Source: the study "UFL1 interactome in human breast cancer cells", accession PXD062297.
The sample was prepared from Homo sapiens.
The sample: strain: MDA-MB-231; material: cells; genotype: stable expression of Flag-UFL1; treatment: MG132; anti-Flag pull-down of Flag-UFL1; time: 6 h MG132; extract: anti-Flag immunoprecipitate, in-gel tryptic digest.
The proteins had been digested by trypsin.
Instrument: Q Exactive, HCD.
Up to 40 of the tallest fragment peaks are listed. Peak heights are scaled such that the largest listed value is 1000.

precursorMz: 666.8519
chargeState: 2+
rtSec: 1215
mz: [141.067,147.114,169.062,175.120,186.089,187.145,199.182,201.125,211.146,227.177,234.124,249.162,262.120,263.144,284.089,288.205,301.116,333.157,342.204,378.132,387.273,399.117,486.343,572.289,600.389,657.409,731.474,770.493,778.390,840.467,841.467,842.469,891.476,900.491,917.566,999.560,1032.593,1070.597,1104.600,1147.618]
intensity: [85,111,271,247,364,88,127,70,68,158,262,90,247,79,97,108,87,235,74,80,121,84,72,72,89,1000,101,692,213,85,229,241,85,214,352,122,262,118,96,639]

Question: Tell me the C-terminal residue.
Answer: R (arginine).

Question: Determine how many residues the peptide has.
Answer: The peptide is 12 residues long.

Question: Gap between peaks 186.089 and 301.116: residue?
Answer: A difference of 115.027 is observed; it matches aspartate (D), residue mass 115.027.

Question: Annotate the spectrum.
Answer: {"b2-NH3": 169.062, "y1": 175.120, "b2": 186.089, "b3-NH3": 284.089, "y2": 288.205, "b3": 301.116, "internal-DDF": 378.132, "y3": 387.273, "b4-NH3": 399.117, "y4": 486.343, "y5": 600.389, "y6": 657.409, "y7": 770.493, "y8": 917.566, "y9": 1032.593, "y10": 1147.618}

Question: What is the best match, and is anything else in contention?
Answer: GQDDFLGNVVLR - confident, 99%

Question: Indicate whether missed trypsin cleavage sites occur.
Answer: The peptide contains none.

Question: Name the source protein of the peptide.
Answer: Protein unc-13 homolog D (UNC13D, Q70J99), residues 238 to 249.

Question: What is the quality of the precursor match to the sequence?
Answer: Computed m/z 666.8490, giving +4.4 ppm error.

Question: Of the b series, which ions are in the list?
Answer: b2 and b3.